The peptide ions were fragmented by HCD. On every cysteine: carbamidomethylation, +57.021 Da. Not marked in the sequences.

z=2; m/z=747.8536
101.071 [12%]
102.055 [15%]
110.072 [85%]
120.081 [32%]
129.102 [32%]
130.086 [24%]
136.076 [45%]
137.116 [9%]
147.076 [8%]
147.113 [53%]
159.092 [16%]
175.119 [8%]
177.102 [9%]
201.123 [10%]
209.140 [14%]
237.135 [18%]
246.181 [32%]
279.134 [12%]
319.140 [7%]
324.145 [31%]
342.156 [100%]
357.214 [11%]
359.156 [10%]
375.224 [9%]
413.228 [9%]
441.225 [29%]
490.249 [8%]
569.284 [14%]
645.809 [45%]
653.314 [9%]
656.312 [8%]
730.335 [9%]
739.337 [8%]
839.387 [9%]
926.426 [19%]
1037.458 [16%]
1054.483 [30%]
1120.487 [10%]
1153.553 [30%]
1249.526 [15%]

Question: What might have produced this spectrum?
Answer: GFHVQSWYDEVK
Confidence: 99%

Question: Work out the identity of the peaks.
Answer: 147.113 (y(1)); 246.181 (y(2)); 375.224 (y(3)); 490.249 (y(4)); 653.314 (y(5)); 839.387 (y(6)); 926.426 (y(7)); 1054.483 (y(8)); 1153.553 (y(9)); 645.809 (y(10)^2); 342.156 (b(3)); 441.225 (b(4)); 569.284 (b(5)); 656.312 (b(6)); 1120.487 (b(9)); 1249.526 (b(10)); 129.102 (y(1)-H2O); 130.086 (y(1)-NH3); 357.214 (y(3)-H2O); 1037.458 (y(8)-NH3); 324.145 (b(3)-H2O); 177.102 (a(2)); 413.228 (a(4)); 739.337 (prec-NH3^2); 209.140 (int HV-CO); 237.135 (int HV); 101.071 (imm. Q); 102.055 (imm. E); 110.072 (imm. H); 120.081 (imm. F); 136.076 (imm. Y); 159.092 (imm. W)

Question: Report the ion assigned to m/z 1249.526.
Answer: At m/z 1249.526 the ion is b(10), which denotes the first 10 residues (GFHVQSWYDE), charge 1+.

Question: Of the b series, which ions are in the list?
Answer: b3, b4, b5, b6, b9 and b10.